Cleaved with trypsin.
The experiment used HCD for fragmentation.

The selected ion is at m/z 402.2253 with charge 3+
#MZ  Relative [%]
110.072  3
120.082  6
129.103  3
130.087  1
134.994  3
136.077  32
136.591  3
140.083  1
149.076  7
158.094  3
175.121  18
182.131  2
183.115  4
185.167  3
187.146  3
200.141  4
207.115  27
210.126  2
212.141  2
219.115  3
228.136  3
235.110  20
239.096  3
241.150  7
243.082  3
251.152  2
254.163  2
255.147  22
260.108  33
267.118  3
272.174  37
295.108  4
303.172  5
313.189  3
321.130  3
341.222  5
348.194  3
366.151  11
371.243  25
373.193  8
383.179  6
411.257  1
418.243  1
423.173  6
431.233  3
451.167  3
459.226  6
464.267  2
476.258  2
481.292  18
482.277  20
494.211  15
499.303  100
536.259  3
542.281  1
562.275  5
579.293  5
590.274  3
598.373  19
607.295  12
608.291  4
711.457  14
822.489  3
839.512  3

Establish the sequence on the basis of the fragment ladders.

The precursor ion at m/z 402.2253 carries charge 3+, so its neutral mass is 1203.654 Da.

The y series is read from the C-terminus and starts from water plus a proton (19.018):
y1 175.121: +156.103 = R
y2 272.174: +97.053 = P
y3 371.243: +99.069 = V
y4 499.303: +128.060 = Q
y5 598.373: +99.070 = V
y6 711.457: +113.084 = L/I
y7 839.512: +128.055 = Q
From the last y ion to the intact peptide (MH+): 365.15 = a gap of unknown composition

The b ions, taken from the N-terminus, build up from a proton (1.007):
b2 235.110: +234.103 = maybe A + Y, or F + S, or H + P; order not shown
b3 366.151: +131.041 = M
b4 494.211: +128.060 = Q
b5 607.295: +113.084 = L/I

Partial sequence: [234.103 Da]MQLVQVPR. Leu and Ile weigh the same, so both are written L.

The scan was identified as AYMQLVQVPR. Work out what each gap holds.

Gap 234.103 -> AY (234.100)
The whole peptide comes to 1203.643 Da, against 1203.654 measured.

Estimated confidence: secure
Ion assignments: imm(Y) 136.077; y2++ 136.591; y1-NH3+ 158.094; y1+ 175.121; int(VQ-CO) 200.141; a2+ 207.115; int(VQ) 228.136; b2+ 235.110; y2-H2O+ 254.163; y2-NH3+ 255.147; int(MQ) 260.108; y2+ 272.174; int(QLV) 341.222; b3+ 366.151; y3+ 371.243; int(MQL) 373.193; int(YMQ) 423.173; y4-H2O+ 481.292; y4-NH3+ 482.277; b4+ 494.211; y4+ 499.303; int(YMQL) 536.259; b5-NH3+ 590.274; y5+ 598.373; b5+ 607.295; y6+ 711.457; y7-NH3+ 822.489; y7+ 839.512